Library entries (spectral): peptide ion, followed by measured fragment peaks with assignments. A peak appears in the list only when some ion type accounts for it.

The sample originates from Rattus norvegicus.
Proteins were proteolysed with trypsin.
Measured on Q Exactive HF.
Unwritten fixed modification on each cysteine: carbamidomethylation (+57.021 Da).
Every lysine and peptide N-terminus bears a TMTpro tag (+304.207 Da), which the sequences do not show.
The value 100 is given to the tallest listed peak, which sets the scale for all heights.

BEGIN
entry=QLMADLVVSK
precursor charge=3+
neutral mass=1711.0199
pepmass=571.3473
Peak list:
MZ: 159.113, intensity: 1, ion: internal VS-CO
MZ: 187.071, intensity: 2, ion: internal AD
MZ: 187.107, intensity: 1, ion: internal VS
MZ: 201.123, intensity: 2, ion: internal DL-CO
MZ: 229.118, intensity: 1, ion: internal DL
MZ: 305.215, intensity: 4, ion: whole tag
MZ: 318.112, intensity: 4, ion: internal MAD
MZ: 431.196, intensity: 1, ion: internal LMAD
MZ: 433.273, intensity: 12, ion: b1
MZ: 451.320, intensity: 20, ion: y1
MZ: 518.362, intensity: 1, ion: a2
MZ: 538.352, intensity: 46, ion: y2
MZ: 546.357, intensity: 39, ion: b2
MZ: 619.411, intensity: 1, ion: y3-H2O
MZ: 637.421, intensity: 37, ion: y3
MZ: 677.398, intensity: 23, ion: b3
MZ: 736.489, intensity: 6, ion: y4
MZ: 748.435, intensity: 11, ion: b4
MZ: 863.461, intensity: 100, ion: b5
MZ: 948.552, intensity: 2, ion: a6
MZ: 976.546, intensity: 24, ion: b6
MZ: 1075.615, intensity: 4, ion: b7
END
Posterior probability: 0.99

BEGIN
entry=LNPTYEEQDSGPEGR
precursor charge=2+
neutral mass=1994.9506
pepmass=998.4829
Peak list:
MZ: 175.119, intensity: 7, ion: y1
MZ: 227.103, intensity: 3, ion: internal PE
MZ: 232.140, intensity: 19, ion: y2
MZ: 305.214, intensity: 19, ion: whole tag
MZ: 390.304, intensity: 24, ion: a1
MZ: 418.299, intensity: 50, ion: b1
MZ: 441.209, intensity: 5, ion: y4-NH3
MZ: 458.236, intensity: 5, ion: y4
MZ: 498.230, intensity: 4, ion: y5-NH3
MZ: 504.347, intensity: 8, ion: a2
MZ: 515.257, intensity: 11, ion: y5
MZ: 532.342, intensity: 57, ion: b2
MZ: 602.289, intensity: 100, ion: y6
MZ: 699.305, intensity: 3, ion: y7-H2O
MZ: 700.290, intensity: 3, ion: y7-NH3
MZ: 717.317, intensity: 9, ion: y7
MZ: 730.442, intensity: 12, ion: b4
MZ: 828.349, intensity: 3, ion: y8-NH3
MZ: 845.375, intensity: 17, ion: y8
MZ: 865.511, intensity: 4, ion: a5
MZ: 893.505, intensity: 8, ion: b5
MZ: 974.417, intensity: 19, ion: y9
MZ: 989.477, intensity: 11, ion: precursor-H2O 2+
MZ: 1022.548, intensity: 11, ion: b6
MZ: 1103.460, intensity: 12, ion: y10
MZ: 1151.591, intensity: 9, ion: b7
MZ: 1266.524, intensity: 17, ion: y11
MZ: 1279.647, intensity: 4, ion: b8
MZ: 1367.571, intensity: 9, ion: y12
MZ: 1394.677, intensity: 18, ion: b9
MZ: 1446.613, intensity: 4, ion: y13-H2O
MZ: 1464.624, intensity: 83, ion: y13
MZ: 1481.710, intensity: 4, ion: b10
MZ: 1538.730, intensity: 4, ion: b11
MZ: 1560.655, intensity: 4, ion: y14-H2O
MZ: 1561.640, intensity: 8, ion: y14-NH3
MZ: 1578.668, intensity: 54, ion: y14
MZ: 1764.811, intensity: 4, ion: b13
END
Posterior probability: 0.99

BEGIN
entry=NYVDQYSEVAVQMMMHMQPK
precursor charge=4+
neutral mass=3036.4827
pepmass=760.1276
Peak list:
MZ: 110.071, intensity: 14, ion: imm. H
MZ: 136.076, intensity: 28, ion: imm. Y
MZ: 215.103, intensity: 5, ion: internal VD
MZ: 217.082, intensity: 5, ion: internal SE
MZ: 244.093, intensity: 13, ion: internal DQ
MZ: 269.107, intensity: 7, ion: internal MH
MZ: 299.172, intensity: 6, ion: internal AVQ
MZ: 305.214, intensity: 5, ion: whole tag
MZ: 451.320, intensity: 17, ion: y1
MZ: 548.373, intensity: 100, ion: y2
MZ: 554.326, intensity: 15, ion: a2
MZ: 582.321, intensity: 43, ion: b2
MZ: 658.422, intensity: 9, ion: y3-H2O
MZ: 659.405, intensity: 20, ion: y3-NH3
MZ: 676.432, intensity: 16, ion: y3
MZ: 681.390, intensity: 16, ion: b3
MZ: 796.417, intensity: 18, ion: b4
MZ: 807.472, intensity: 29, ion: y4
MZ: 924.474, intensity: 9, ion: b5
MZ: 944.531, intensity: 37, ion: y5
MZ: 1075.572, intensity: 18, ion: y6
MZ: 1087.539, intensity: 6, ion: b6
MZ: 1206.612, intensity: 13, ion: y7
MZ: 1337.652, intensity: 18, ion: y8
MZ: 1448.687, intensity: 14, ion: y9-NH3
MZ: 1465.710, intensity: 15, ion: y9
MZ: 1564.777, intensity: 19, ion: y10
MZ: 1635.816, intensity: 32, ion: y11
MZ: 1734.885, intensity: 21, ion: y12
MZ: 1863.929, intensity: 7, ion: y13
MZ: 1950.960, intensity: 18, ion: y14
END
Posterior probability: 0.99

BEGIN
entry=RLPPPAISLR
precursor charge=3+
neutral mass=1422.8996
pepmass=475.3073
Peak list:
MZ: 112.087, intensity: 4, ion: imm. R-NH3
MZ: 158.092, intensity: 5, ion: y1-NH3
MZ: 173.128, intensity: 3, ion: internal IS-CO
MZ: 175.119, intensity: 23, ion: y1
MZ: 201.123, intensity: 2, ion: internal IS
MZ: 231.161, intensity: 23, ion: b1 2+
MZ: 271.176, intensity: 3, ion: y2-NH3
MZ: 305.214, intensity: 9, ion: whole tag
MZ: 358.208, intensity: 3, ion: y3-NH3
MZ: 461.317, intensity: 3, ion: b1
MZ: 468.801, intensity: 10, ion: b6 2+
MZ: 488.319, intensity: 3, ion: y4
MZ: 546.405, intensity: 8, ion: a2
MZ: 557.373, intensity: 25, ion: b2-NH3
MZ: 574.399, intensity: 5, ion: b2
MZ: 656.409, intensity: 37, ion: y6
MZ: 671.452, intensity: 4, ion: b3
MZ: 736.435, intensity: 3, ion: y7-NH3
MZ: 753.462, intensity: 36, ion: y7
MZ: 768.505, intensity: 5, ion: b4
MZ: 833.488, intensity: 4, ion: y8-NH3
MZ: 850.514, intensity: 58, ion: y8
MZ: 908.601, intensity: 5, ion: a6
MZ: 936.594, intensity: 4, ion: b6
MZ: 963.598, intensity: 18, ion: y9
MZ: 1021.684, intensity: 4, ion: a7
MZ: 1049.679, intensity: 10, ion: b7
MZ: 1108.716, intensity: 4, ion: a8
MZ: 1136.711, intensity: 16, ion: b8
MZ: 1423.906, intensity: 100, ion: precursor
END
Posterior probability: 0.99